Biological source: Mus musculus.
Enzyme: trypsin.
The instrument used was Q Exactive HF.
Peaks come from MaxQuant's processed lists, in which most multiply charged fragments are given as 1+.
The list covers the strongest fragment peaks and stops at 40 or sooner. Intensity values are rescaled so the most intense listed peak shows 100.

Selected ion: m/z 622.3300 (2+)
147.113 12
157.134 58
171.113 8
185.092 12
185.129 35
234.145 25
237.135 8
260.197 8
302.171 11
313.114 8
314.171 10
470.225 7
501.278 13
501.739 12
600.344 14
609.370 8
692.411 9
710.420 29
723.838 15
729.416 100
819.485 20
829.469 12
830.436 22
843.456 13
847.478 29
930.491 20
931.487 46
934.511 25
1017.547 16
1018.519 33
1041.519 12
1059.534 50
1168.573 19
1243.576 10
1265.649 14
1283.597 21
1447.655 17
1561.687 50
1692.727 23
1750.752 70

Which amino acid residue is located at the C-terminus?
Lysine, symbol K.

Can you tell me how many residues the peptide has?
The peptide has 12 residues.

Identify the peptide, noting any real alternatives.
AIESNPGSVELK - 0.99

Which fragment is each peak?
147.11 y1 | 260.20 y2 | 729.42 y7 | 843.46 y8 | 930.49 y9 | 1059.53 y10 | 185.13 b2 | 314.17 b3 | 1041.52 y10-H2O | 157.13 a2 | 470.23 int. PGSVE

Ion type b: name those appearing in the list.
b2 and b3.

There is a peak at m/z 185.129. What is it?
The peak at m/z 185.129 comes from b2, that is, the first 2 residues (AI), charge 1+.

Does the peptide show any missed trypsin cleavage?
No missed cleavages.